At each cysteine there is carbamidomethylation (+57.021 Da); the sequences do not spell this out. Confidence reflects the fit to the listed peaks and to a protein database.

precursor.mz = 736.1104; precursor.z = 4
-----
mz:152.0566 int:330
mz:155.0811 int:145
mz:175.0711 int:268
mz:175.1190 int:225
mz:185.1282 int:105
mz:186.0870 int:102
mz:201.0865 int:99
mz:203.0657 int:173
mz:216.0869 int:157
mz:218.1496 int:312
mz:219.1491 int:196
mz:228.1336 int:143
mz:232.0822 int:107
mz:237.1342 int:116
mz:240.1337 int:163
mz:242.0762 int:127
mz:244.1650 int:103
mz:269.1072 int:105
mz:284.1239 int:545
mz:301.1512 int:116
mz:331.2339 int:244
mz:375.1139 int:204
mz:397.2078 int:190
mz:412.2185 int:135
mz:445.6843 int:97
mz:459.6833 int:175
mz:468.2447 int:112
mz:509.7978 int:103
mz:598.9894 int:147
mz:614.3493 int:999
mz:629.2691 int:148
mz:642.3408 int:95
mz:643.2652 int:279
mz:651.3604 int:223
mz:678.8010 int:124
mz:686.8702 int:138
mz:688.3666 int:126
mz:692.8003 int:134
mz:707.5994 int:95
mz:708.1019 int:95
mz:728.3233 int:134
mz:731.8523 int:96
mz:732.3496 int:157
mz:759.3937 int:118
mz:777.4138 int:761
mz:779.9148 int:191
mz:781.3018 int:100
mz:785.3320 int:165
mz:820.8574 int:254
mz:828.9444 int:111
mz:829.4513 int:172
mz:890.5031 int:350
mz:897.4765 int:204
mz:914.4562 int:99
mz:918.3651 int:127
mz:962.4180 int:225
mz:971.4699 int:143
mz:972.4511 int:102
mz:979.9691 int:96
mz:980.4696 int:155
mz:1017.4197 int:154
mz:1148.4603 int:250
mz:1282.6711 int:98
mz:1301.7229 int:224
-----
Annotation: 218.15 = y2 +AK; 331.23 = y3 +L; 614.35 = y6 +PGE; 777.41 = y7 +Y; 890.50 = y8 +I; 509.80 = y9++ +K; 1301.72 = y12 +PGE; 651.36 = y12++; 686.87 = y13++ +A; 828.94 = y16++ +VAN; 897.48 = y17++ +H; 642.34 = y18+++ +M; 759.39 = y21+++ +DHV; 203.07 = b2 +DS; 375.11 = b4 +GD; 781.30 = b7 +YKD; 918.37 = b8 +H; 459.68 = b8++; 1017.42 = b9 +V; 1148.46 = b10 +M; 643.27 = b11++ +H; 692.80 = b12++ +V; 728.32 = b13++ +A; 785.33 = b14++ +N; 820.86 = b15++ +A; 962.42 = b18++ +PGE; 242.08 = b3-H2O; 175.07 = a2; 731.85 = precursor-NH3++++; 155.08 = int PG; 185.13 = int LA; 186.09 = int AN; 237.13 = int HV; 269.11 = int MH; 284.12 = int PGE; 397.21 = int PGEL; 412.22 = int PGEK; 468.24 = int PGELA; 688.37 = int PGEKIY; 829.45 = y16++ iso1
Match: DSGDYKDHVMHVANAPGEKIYPGELAK
Est. probability: 0.99
Close rivals: none
Modifications: none
Formula: C129H197N35O42S
Precursor mass error: +1.7 ppm
Share of listed intensity explained: 72%
Cleavages seen: 18 of 26
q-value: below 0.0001
Neutral mass: 2940.412 Da
Order taken from the database: D1-S2, G3-D4, Y5-K6, P16-E18, P22-E24, A26-K27

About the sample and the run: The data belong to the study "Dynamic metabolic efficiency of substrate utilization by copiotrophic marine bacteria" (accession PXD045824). Species in the dataset: Alteromonas macleodii and Ruegeria pomeroyi DSS-3. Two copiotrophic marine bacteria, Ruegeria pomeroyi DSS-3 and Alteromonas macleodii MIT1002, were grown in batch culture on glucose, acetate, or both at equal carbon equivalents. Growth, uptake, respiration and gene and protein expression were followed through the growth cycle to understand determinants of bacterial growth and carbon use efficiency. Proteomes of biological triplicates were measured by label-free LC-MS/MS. Experimental condition: strain: DSS-3; material: cells; medium: glucose + acetate. Digestion of the proteins employed trypsin. Instrument of acquisition: Orbitrap Fusion.